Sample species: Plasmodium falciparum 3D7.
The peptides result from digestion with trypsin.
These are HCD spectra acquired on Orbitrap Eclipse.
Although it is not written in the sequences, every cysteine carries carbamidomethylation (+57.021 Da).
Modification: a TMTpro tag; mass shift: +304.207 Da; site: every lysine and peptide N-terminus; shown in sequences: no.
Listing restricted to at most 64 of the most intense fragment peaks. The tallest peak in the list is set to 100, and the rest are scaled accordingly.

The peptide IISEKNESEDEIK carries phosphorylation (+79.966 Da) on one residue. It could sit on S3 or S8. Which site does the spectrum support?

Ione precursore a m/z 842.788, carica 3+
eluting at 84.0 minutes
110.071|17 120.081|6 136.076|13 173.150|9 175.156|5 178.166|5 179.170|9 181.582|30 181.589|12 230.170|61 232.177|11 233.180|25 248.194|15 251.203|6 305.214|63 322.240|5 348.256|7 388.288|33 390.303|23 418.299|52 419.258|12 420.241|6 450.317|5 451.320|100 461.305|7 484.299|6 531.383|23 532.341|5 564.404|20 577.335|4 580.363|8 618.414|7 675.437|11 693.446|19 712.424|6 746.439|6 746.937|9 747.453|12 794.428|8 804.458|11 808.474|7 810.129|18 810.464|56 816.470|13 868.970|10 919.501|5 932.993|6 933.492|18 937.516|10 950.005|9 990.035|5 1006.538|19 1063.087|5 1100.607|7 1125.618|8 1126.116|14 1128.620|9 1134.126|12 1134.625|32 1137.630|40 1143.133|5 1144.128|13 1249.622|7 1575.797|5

The modification sits at S8, so the peptide is IISEKNES[Phospho]EDEIK. Modification at S8 explains b3 at 618.414 and b4 at 747.453; modification at S3 does not.

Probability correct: 99%
Peak annotations:
305.214,whole tag
390.303,a1
418.299,b1
451.320,y1
531.383,b2
564.404,y2
618.414,b3
675.437,y3-H2O
693.446,y3
746.439,b8-H3PO4^2+
746.937,b8-H3PO4^2+ isotope
747.453,b4
808.474,y4
810.129,precursor-H3PO4^3+
919.501,y5-H2O
932.993,b11-H3PO4^2+
937.516,y5
1006.538,y6-H3PO4
1249.622,y8-H3PO4